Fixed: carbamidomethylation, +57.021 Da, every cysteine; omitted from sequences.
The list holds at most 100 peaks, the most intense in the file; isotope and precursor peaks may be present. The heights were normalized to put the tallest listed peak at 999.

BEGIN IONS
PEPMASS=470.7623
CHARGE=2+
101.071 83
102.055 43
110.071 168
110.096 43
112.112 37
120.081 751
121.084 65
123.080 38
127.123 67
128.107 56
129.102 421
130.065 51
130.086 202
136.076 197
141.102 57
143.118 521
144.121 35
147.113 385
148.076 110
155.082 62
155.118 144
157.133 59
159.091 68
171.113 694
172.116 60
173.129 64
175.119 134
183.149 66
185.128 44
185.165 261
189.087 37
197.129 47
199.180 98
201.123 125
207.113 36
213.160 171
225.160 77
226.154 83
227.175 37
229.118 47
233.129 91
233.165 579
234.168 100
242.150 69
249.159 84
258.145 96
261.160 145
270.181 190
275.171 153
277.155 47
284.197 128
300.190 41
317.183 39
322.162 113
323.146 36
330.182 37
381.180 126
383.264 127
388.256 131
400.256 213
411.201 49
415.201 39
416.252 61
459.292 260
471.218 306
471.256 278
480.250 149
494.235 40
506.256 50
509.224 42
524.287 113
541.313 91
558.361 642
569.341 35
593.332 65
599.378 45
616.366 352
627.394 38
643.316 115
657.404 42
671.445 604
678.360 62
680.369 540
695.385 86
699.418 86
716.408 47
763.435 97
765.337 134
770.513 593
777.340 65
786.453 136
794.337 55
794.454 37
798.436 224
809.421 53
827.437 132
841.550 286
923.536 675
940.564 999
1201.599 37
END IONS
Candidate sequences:
  LFSIVM[Oxidation]SK [99%]
Mods: oxidation on M6
Elemental formula: C43H73N9O12S
Theoretical neutral mass: 939.5099 Da
Mass error: +0.1 ppm
Explained intensity: 27%
Bonds covered: 6 of 7
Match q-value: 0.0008
Peak assignments: immonium F = 120.081; a(2) = 233.165; y(6) = 680.369; y(1)-H2O = 129.102; y(1) = 147.113; y(6)-CH4SO = 616.366; y(1)-NH3 = 130.086; y(4) = 480.250; b(2) = 261.160; y(7) = 827.437; y(3) = 381.180; a(2) 13C = 234.168; y(7)-CH4SO = 763.435; y(5) = 593.332; immonium F 13C = 121.084; y(4)-CH4SO = 416.252; y(7)-H2O = 809.421; internal-SIV = 300.190; y(3)-CH4SO = 317.183; b(3)-H2O = 330.182

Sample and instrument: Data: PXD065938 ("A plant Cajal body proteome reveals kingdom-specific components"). In terms of species, the sample is from Nicotiana benthamiana. Experimental condition: material: leaf nuclear fractions and isolated Cajal bodies; extract: fluorescence-activated sorted nuclei and particles, crosslink reversed; method: label-free, Orbitrap Exploris 480, top20 HCD; pooled peak list. For digestion, trypsin was used. Fragments with a clear isotope pattern were recalculated as singly charged ions.